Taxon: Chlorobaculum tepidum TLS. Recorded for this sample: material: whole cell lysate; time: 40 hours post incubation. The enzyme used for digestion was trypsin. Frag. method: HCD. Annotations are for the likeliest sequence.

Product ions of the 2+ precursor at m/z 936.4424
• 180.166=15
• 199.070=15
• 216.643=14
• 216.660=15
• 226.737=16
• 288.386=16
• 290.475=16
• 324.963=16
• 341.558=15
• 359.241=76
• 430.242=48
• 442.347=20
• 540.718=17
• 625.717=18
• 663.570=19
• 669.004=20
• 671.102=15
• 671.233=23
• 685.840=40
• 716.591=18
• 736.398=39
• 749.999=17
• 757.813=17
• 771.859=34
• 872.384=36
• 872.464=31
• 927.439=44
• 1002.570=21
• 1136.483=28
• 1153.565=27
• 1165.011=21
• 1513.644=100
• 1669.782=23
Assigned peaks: 1513.644 [b13], 359.241 [y3], 927.439 [p-H2O^2+], 685.840 [y11^2+], 736.398 [y6], 771.859 [y13^2+], 1136.483 [b10], 1153.565 [y9-NH3]
Candidates, best first:
- ISEGDEAYRDVYDIAR 90%
Intensity explained: 44%
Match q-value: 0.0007
From protein: AMP nucleosidase (CT0458, Q8KF73)
Residues: 15-30
Order taken from the database: I1-E3, G4-D5, E6-D10, V11-D13, I14-R16